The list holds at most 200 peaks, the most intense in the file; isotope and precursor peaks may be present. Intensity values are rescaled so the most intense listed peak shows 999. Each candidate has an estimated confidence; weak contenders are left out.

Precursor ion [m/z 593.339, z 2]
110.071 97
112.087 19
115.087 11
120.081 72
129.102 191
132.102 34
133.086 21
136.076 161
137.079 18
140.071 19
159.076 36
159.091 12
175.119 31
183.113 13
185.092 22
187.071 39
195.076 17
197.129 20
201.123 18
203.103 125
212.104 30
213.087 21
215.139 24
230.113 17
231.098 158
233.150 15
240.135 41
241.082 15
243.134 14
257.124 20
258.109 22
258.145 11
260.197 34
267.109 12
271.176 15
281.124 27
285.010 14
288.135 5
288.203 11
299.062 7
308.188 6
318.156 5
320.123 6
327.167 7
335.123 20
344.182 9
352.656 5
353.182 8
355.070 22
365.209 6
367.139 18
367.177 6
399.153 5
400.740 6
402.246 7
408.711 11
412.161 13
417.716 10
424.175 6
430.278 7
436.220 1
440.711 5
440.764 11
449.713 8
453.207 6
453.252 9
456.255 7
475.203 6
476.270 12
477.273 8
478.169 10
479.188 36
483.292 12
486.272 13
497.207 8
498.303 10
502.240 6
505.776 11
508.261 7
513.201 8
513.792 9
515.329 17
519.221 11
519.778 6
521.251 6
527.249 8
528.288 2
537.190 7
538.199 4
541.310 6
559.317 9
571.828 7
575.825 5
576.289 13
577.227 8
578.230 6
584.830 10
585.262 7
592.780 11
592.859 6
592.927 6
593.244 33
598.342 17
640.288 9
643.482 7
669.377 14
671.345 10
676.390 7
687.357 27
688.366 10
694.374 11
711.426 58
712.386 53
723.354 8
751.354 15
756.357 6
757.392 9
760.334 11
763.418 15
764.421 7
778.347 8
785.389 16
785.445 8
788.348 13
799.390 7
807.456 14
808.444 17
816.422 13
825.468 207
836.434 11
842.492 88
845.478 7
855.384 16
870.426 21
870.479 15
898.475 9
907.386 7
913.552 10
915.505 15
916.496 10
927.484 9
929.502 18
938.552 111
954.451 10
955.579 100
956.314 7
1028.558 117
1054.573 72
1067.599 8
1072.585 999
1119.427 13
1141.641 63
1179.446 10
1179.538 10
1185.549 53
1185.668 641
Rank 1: TEINGRNIRL - firm, 99%
Modified residues: none; Monoisotopic mass: 1184.6626 Da; Bond coverage: 6 of 9; Organism: Homo sapiens; Precursor neutral mass: 1184.663 Da
Peaks accounted for: 1185.67 precursor; 825.47 y7-NH3; 231.10 b2; 203.10 a2; 938.55 y8-NH3; 955.58 y8; 842.49 y7; 1054.57 b9; 711.43 y6-NH3; 132.10 y1; 213.09 b2-H2O; 112.09 R-NH3 immonium; 515.33 y4; 785.39 b7; 271.18 y2-NH3; 870.48 a8; 288.20 y2; 584.83 precursor-NH3++; 671.35 b6; 498.30 y4-NH3; 344.18 b3; 898.48 b8; 757.39 a7; 1067.60 y9-NH3

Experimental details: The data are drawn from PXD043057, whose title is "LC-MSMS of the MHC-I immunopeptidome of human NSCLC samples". The biological source of the sample is Homo sapiens. The peptides under study were measured in the absence of a protease digestion step. For these measurements the instrument was orbitrap.